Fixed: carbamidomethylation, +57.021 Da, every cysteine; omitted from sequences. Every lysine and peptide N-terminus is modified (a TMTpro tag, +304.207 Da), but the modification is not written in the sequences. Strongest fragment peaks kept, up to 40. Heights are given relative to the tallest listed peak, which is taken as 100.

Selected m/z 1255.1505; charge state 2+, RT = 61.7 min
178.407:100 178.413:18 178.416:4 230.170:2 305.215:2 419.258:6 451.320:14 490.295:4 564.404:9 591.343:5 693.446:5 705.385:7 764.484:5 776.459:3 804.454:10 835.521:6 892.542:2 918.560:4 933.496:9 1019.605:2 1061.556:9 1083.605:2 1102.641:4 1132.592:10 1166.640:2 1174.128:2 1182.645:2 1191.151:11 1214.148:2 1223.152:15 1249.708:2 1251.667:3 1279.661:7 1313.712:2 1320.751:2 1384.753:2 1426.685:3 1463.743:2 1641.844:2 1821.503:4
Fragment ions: 451.320 -> y1, 564.404 -> y2, 693.446 -> y3, 764.484 -> y4, 835.521 -> y5, 1083.605 -> y7, 419.258 -> b1, 490.295 -> b2, 591.343 -> b3, 705.385 -> b4, 804.454 -> b5, 933.496 -> b6, 1061.556 -> b7, 1132.592 -> b8, 1279.661 -> b9, 1426.685 -> b10, 918.560 -> y6-CH4SO, 1019.605 -> y7-CH4SO, 1166.640 -> y8-CH4SO, 1313.712 -> y9-CH4SO, 1384.753 -> y10-CH4SO, 1641.844 -> y12-CH4SO, 1463.743 -> b11-CH4SO, 776.459 -> a5, 1251.667 -> a9, 1223.152 -> precursor-CH4SO 2+, 305.215 -> whole tag
Peptide matches:
- NATNVEQAFM(+15.99)TM(+15.99)AAEIK, 0.98
Chemical formula: C95[13C]14H179N23[15N]4O35S2 | Error: +0.6 ppm | Share of listed intensity explained: 50% | Bonds covered: 15 of 16 | Neutral mass: 2508.286 Da | Order taken from the database: T11-M12

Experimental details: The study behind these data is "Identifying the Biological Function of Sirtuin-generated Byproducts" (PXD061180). This sample is of Homo sapiens origin. Conditions of this sample: strain: HCT116; material: cell lysate; extract: soluble fraction after 48-58 °C heat gradient; multiplexed treatments: water control, O-acetyl-ADP-ribose, ADP-ribose, nicotinamide, NAD, AMP (1 mM each). For digestion, trypsin was used. The instrument was Orbitrap Fusion Lumos, and the fragmentation method was HCD.